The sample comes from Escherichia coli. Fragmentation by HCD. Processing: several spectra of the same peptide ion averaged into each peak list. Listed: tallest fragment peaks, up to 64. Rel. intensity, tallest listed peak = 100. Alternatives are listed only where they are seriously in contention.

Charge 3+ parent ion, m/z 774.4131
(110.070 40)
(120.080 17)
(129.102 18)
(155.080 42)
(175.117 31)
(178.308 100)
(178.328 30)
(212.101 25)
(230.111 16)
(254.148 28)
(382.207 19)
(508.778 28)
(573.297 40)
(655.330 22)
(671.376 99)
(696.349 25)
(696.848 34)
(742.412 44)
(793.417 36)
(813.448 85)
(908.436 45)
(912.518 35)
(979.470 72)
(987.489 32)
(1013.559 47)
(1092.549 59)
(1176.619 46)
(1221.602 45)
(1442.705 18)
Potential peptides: {"PGVQGVDIIHEYTVAAPAAGLSR": "99%"}
Mods: none
Chemical formula: C103H165N29O32
Monoisotopic mass: 2320.2175 Da
Explained intensity: 56%
Bond coverage: 12 of 22
Protein match: Adenosine deaminase (add, P22333)
Position in protein: 280-302
Species: Escherichia coli
Peak annotations: 110.070 [imm(H)], 155.080 [b2], 175.117 [y1], 254.148 [b3], 382.207 [b4], 508.778 [b10++], 573.297 [b11++], 671.376 [y7], 696.349 [b13-H2O++], 696.848 [b13-NH3++], 742.412 [y8], 813.448 [y9], 912.518 [y10], 1013.559 [y11], 1176.619 [y12], 1442.705 [y14]